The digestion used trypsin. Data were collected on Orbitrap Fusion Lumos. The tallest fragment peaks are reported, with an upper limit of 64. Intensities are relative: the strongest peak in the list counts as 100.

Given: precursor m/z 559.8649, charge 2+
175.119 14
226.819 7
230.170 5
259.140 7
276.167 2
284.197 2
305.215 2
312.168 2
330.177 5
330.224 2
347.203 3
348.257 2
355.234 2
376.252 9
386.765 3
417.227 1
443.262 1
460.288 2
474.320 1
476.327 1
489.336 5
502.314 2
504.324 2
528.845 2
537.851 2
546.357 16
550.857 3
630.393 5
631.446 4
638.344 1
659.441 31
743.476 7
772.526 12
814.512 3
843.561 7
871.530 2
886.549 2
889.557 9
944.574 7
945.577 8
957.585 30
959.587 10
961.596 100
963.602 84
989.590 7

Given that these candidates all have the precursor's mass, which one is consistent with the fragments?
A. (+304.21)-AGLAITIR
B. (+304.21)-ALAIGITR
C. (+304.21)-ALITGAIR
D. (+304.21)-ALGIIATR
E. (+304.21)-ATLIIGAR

(+304.21)-ALGIIATR, choice D.

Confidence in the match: 99%
Interpreted peaks: y1 at 175.119, y2-NH3 at 259.140, y2 at 276.167, int. LGI at 284.197, tag ion at 305.215, y3-NH3 at 330.177, y3 at 347.203, a1 at 348.257, int. GIIA at 355.234, b1 at 376.252, y4-NH3 at 443.262, y4 at 460.288, b2 at 489.336, b3 at 546.357, p-H2O 2+ at 550.857, y6 at 630.393, a4 at 631.446, b4 at 659.441, y7 at 743.476, b5 at 772.526, b6 at 843.561